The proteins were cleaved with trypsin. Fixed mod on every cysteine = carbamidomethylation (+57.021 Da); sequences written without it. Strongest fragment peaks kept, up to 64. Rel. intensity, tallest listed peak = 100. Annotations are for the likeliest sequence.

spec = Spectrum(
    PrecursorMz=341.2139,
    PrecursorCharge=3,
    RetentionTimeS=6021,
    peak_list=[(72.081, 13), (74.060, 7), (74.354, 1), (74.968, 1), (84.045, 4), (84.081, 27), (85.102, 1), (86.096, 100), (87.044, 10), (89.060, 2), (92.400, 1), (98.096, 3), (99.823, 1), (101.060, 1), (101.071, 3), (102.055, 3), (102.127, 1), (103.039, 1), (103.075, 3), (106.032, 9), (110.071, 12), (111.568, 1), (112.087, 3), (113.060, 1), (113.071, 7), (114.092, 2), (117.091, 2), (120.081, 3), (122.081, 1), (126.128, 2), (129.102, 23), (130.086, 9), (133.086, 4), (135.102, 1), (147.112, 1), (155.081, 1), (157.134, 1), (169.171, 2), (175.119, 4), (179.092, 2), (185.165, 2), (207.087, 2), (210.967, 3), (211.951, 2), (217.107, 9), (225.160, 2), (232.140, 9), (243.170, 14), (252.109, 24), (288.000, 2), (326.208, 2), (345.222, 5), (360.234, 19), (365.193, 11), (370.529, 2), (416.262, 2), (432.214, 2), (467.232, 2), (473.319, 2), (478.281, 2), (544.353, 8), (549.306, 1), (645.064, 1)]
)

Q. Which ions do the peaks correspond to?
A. 74.06 y1 2+, 84.08 Imm-K-NH3, 86.10 Imm-L/I, 110.07 Imm-H, 112.09 Imm-R-NH3, 129.10 y1-H2O, 130.09 y1-NH3, 147.11 y1, 252.11 b2, 360.23 y3, 365.19 b3, 473.32 y4, 478.28 b4, 544.35 y5

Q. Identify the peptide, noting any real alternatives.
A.
  NHIIAIGRK (98%)

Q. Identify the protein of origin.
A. YbhB/YbcL family Raf kinase inhibitor-like protein (RGC53_07150, A0AAW8XGI3, Helicobacter pylori), residues 165 to 173 (other genes whose proteins hold it: 25).

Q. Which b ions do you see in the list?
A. b2, b3 and b4.

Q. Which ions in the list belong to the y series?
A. y1, y3, y4 and y5.